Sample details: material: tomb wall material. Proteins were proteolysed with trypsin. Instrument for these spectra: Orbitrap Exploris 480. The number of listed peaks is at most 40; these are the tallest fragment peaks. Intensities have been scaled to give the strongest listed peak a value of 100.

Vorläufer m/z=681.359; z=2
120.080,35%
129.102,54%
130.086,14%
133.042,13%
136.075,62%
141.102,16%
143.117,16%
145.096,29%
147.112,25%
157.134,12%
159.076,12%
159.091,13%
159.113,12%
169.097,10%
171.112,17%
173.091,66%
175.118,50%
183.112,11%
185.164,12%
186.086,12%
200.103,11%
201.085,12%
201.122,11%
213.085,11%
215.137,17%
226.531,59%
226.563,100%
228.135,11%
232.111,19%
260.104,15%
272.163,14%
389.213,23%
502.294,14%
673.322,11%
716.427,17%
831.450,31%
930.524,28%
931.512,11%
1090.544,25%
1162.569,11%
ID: TAVC[+57.0215]VDTIINQK
Reliability: 0.99
Not ruled out: none close
Modified residues: carbamidomethylation on C4 | Molecular formula: C57H100N16O20S | Monoisotopic mass: 1360.7021 Da | Precursor neutral mass: 1360.703 Da
Annotated peaks:
120.080,35% ?
129.102,54% y1-H2O
130.086,14% y1-NH3
133.042,13% imm(C(cam))
136.075,62% ?
141.102,16% ?
143.117,16% ?
145.096,29% a2
147.112,25% y1
157.134,12% ?
159.076,12% ?
159.091,13% ?
159.113,12% ?
169.097,10% ?
171.112,17% ?
173.091,66% b2
175.118,50% ?
183.112,11% ?
185.164,12% ?
186.086,12% ?
200.103,11% ?
201.085,12% ?
201.122,11% ?
213.085,11% ?
215.137,17% ?
226.531,59% ?
226.563,100% ?
228.135,11% ?
232.111,19% ?
260.104,15% ?
272.163,14% b3
389.213,23% y3
502.294,14% y4
673.322,11% ?
716.427,17% y6
831.450,31% y7
930.524,28% y8
931.512,11% ?
1090.544,25% y9
1162.569,11% ?